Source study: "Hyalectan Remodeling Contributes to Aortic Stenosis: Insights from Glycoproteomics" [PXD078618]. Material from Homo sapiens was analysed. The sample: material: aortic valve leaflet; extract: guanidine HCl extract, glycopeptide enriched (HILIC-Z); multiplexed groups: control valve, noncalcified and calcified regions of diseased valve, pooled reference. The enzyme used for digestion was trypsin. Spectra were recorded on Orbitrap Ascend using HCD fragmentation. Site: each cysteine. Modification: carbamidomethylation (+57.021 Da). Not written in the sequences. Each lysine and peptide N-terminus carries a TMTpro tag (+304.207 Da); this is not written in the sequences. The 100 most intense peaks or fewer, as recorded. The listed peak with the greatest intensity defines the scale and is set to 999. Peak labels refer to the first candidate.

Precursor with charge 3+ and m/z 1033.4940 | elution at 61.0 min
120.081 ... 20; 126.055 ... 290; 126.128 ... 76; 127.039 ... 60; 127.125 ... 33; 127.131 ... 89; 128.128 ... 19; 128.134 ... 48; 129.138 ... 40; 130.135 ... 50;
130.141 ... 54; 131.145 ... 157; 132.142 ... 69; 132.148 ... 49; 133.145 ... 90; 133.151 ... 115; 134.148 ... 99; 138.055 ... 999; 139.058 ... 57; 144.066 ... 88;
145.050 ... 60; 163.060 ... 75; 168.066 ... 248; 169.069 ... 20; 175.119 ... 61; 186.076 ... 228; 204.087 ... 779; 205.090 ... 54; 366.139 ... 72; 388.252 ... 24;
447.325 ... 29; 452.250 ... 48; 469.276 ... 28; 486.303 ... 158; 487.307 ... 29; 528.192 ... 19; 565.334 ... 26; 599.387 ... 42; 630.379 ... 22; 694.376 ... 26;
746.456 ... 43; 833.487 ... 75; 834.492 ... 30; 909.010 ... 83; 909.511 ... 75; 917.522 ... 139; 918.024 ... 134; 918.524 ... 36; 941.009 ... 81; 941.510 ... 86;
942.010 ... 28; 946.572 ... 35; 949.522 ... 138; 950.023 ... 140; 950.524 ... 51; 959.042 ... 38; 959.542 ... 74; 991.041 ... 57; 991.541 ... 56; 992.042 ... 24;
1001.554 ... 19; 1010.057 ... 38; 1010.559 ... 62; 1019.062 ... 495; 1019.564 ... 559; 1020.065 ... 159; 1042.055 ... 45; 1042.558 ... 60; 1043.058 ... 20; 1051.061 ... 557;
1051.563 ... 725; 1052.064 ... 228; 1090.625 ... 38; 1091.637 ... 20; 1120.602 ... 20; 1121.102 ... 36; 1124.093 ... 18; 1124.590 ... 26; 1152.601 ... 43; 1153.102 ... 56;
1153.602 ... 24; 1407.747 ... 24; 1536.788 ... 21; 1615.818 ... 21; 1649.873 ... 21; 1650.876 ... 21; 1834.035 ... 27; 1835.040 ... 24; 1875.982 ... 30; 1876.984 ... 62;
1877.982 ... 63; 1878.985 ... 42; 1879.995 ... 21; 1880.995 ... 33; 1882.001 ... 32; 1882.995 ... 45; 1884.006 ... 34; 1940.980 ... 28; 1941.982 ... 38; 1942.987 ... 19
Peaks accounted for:
m/z 175.119: y_1 +R
m/z 486.303: y_4 +PTL
m/z 599.387: y_5 +L
m/z 746.456: y_6 +F
m/z 833.487: y_7 +S
m/z 946.572: y_8 +L
m/z 1090.625: y_10 +GS
m/z 452.250: b_1 +M[+15.9949]
m/z 565.334: b_2 +I
m/z 694.376: b_3 +E
m/z 469.276: y_4-NH3
m/z 630.379: b_3-CH4SO
m/z 1001.554: b_7-CH4SO
m/z 138.055: HexNAc fragment oxonium
m/z 144.066: HexNAc fragment oxonium
m/z 168.066: HexNAc-2H2O oxonium
m/z 186.076: HexNAc-H2O oxonium
m/z 204.087: HexNAc oxonium
m/z 366.139: HexHexNAc oxonium
m/z 528.192: Hex2HexNAc oxonium
m/z 949.522: Y0 2+
m/z 1051.061: Y1 2+
m/z 1124.093: Y1+Fuc 2+
m/z 120.081: imm. F
m/z 126.128: tag reporter
m/z 127.125: tag reporter
m/z 127.131: tag reporter
m/z 128.128: tag reporter
m/z 128.134: tag reporter
m/z 129.138: tag reporter
m/z 130.135: tag reporter
m/z 130.141: tag reporter
m/z 131.145: tag reporter
m/z 132.142: tag reporter
m/z 132.148: tag reporter
m/z 133.145: tag reporter
m/z 133.151: tag reporter
m/z 134.148: tag reporter
m/z 139.058: HexNAc fragment oxonium 13C
m/z 169.069: HexNAc-2H2O oxonium 13C
m/z 205.090: HexNAc oxonium 13C
m/z 487.307: y_4 13C
m/z 834.492: y_7 13C
m/z 950.023: Y0 2+ 13C
m/z 950.524: Y0 2+ 13C2
m/z 1051.563: Y1 2+ 13C
m/z 1052.064: Y1 2+ 13C2
m/z 1091.637: y_10 13C
m/z 1124.590: Y1+Fuc 2+ 13C
Best match: M[+15.9949]IEN[+1200.4280]GSLSFLPTLR
Certainty: 90%
Close rivals: nothing close
PTMs: oxidation on M1 and an N-glycan of composition HexNAc2Hex4Fuc1 on N4
Molecular formula: C124[13C]7H217N21[15N]2O59S
Error: +0.6 ppm
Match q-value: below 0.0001
Order not shown by the fragments: G5-S6, P11-L13